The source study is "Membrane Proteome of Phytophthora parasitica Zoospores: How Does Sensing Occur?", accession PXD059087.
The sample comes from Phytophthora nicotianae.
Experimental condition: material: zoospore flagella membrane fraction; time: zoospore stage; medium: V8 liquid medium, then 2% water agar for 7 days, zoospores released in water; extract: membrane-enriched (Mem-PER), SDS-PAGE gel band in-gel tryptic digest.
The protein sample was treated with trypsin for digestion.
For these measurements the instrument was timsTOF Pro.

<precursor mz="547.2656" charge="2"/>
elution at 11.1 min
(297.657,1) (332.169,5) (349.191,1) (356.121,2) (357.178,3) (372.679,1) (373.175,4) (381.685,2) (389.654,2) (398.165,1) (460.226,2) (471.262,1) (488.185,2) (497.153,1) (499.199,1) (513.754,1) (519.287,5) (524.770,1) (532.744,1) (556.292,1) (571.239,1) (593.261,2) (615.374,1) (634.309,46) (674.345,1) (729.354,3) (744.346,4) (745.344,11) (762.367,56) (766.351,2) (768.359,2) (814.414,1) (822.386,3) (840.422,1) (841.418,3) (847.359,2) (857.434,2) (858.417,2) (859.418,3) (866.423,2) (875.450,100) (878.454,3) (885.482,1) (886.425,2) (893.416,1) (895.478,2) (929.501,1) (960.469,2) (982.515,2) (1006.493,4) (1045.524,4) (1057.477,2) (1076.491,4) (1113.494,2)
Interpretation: SMLQDEAATK [very strong, 99%]
Chemical formula: C44H76N12O18S
Theoretical neutral mass: 1092.5121 Da
Precursor error: +4.1 ppm
Bond coverage: 5 of 9
Precursor neutral mass: 1092.517 Da
Specificity: one end was not made by the enzyme
Identified fragments: b3 at 332.169, internal LQD at 357.178, y7-H2O++ at 372.679, y7-NH3++ at 373.175, y7++ at 381.685, b4 at 460.226, y5 at 519.287, y6 at 634.309, y7-NH3 at 745.344, y7 at 762.367, y8-H2O at 857.434, y8-NH3 at 858.417, y8 at 875.450, y9 at 1006.493